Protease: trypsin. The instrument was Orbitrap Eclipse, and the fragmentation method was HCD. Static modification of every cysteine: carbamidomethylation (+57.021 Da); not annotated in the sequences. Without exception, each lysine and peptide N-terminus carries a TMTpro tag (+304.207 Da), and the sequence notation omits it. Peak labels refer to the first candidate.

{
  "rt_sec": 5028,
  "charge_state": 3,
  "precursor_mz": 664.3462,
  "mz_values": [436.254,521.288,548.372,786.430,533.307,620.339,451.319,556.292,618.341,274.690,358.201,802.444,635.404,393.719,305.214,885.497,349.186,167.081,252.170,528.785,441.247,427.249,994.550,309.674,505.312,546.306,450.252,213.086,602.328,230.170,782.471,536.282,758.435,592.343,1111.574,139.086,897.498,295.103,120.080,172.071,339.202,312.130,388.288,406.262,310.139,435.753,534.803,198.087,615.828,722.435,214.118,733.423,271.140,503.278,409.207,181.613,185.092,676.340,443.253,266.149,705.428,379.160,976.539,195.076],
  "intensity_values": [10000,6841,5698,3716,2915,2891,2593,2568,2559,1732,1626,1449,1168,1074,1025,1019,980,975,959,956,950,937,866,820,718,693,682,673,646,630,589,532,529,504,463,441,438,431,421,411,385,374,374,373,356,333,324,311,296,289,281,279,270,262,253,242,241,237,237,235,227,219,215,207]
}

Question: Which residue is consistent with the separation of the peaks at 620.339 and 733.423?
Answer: A residue mass of 113.084, that of leucine or isoleucine (L/I), matches the observed gap of 113.084.

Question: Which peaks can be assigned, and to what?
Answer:
451.32	y1 +K
548.37	y2 +P
274.69	y2++
635.40	y3 +S
782.47	y4 +F
897.50	y5 +D
994.55	y6 +P
546.31	y7++ +P
533.31	b2 +PM
620.34	b3 +S
733.42	b4 +I
976.54	y6-H2O
602.33	b3-H2O
802.44	b5-H3PO4
1111.57	b8-H3PO4
505.31	a2
592.34	a3
705.43	a4
310.14	internal PPD
120.08	immonium F
305.21	tag ion

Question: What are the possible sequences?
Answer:
  PMSIS[Phospho]PPDFSPK (confidence 98%)

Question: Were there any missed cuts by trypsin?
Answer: Zero missed sites.